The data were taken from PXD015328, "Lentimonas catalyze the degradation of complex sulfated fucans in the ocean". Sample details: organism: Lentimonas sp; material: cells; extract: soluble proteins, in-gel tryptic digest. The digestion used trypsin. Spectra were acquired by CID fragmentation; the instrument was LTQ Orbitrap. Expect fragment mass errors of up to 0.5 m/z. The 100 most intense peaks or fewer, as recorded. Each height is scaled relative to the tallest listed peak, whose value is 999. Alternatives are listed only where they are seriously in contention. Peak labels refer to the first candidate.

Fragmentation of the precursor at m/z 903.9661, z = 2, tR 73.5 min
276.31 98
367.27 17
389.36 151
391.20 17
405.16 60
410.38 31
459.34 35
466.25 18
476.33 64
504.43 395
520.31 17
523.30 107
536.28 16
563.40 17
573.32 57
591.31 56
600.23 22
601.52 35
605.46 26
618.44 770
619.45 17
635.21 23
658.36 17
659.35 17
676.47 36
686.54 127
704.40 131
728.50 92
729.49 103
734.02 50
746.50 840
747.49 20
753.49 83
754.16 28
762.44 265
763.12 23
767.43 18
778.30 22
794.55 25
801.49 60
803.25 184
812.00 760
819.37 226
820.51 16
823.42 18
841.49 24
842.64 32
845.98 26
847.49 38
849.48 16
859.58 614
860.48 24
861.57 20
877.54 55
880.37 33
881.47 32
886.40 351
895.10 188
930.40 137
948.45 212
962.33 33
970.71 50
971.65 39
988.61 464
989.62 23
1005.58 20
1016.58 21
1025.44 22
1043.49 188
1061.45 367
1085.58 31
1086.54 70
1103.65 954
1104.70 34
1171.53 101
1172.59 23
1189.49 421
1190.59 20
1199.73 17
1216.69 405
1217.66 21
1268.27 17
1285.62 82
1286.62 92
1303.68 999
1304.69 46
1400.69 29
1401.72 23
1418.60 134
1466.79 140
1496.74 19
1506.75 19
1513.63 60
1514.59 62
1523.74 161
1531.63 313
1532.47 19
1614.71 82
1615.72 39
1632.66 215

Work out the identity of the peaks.
276.31 [y2 +TR], 389.36 [y3 +I], 618.44 [y5 +ND], 746.50 [y6 +Q], 859.58 [y7 +L], 988.61 [y8 +E], 1103.65 [y9 +D], 1216.69 [y10 +L], 1303.68 [y11 +S], 1466.79 [y12 +Y], 734.02 [y12²⁺], 1523.74 [y13 +G], 762.44 [y13²⁺], 812.00 [y14²⁺ +V], 847.49 [y15²⁺ +A], 591.31 [b6], 704.40 [b7 +L], 819.37 [b8 +D], 948.45 [b9 +E], 1061.45 [b10 +L], 1189.49 [b11 +Q], 1418.60 [b13 +ND], 1531.63 [b14 +I], 1632.66 [b15 +T], 728.50 [y6-H2O], 729.49 [y6-NH3], 841.49 [y7-H2O], 1085.58 [y9-H2O], 1086.54 [y9-NH3], 753.49 [y13-H2O²⁺], 573.32 [b6-H2O], 686.54 [b7-H2O], 801.49 [b8-H2O], 930.40 [b9-H2O], 1043.49 [b10-H2O], 1171.53 [b11-H2O], 1400.69 [b13-H2O], 1614.71 [b15-H2O], 476.33 [a5], 676.47 [a7], 504.43 [y4 or b5], 1285.62 [b12-H2O or y11-H2O], 1286.62 [b12-NH3 or y11-NH3], 895.10 [precursor-H2O²⁺], 619.45 [y5 13C], 747.49 [y6 13C], 820.51 [b8 13C], 860.48 [y7 13C], 989.62 [y8 13C], 1104.70 [y9 13C], 1190.59 [b11 13C], 1217.66 [y10 13C], 1304.69 [y11 13C], 1532.47 [b14 13C]

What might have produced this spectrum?
#1 LAVGYSLDELQNDITR (almost certain)